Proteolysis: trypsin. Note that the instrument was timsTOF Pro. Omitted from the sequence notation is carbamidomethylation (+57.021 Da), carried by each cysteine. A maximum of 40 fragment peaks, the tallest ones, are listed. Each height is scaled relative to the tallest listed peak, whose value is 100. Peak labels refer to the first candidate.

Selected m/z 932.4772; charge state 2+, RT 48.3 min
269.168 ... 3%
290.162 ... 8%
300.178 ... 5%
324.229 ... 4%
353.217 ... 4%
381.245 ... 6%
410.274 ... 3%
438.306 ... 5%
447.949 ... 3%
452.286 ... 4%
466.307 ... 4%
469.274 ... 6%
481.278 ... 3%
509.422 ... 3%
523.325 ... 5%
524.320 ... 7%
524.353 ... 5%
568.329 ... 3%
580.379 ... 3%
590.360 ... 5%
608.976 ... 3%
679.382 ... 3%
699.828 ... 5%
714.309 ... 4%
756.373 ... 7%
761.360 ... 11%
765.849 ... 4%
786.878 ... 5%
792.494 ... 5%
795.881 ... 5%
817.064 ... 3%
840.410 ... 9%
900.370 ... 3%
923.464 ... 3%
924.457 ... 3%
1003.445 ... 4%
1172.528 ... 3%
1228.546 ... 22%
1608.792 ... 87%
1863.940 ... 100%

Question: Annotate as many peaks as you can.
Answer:
714.309 → y5
900.370 → y7
1228.546 → y11
699.828 → y13^2
756.373 → y14^2
1608.792 → y15
840.410 → y16^2
353.217 → b4
466.307 → b5
523.325 → b6
792.494 → b9
795.881 → y15-H2O^2
438.306 → a5
923.464 → precursor-H2O^2
1863.940 → precursor

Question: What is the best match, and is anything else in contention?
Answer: ALAPLGIGVATGEQCHNR (confidence 99%)

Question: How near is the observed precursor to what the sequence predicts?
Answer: By calculation the m/z is 932.4783, which means an error of -1.2 ppm.

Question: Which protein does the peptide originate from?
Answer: Mitochondrial enolase superfamily member 1 (enosf1, A0A6P6KHP4, Carassius auratus), residues 293 to 310 (shared; other genes: 23).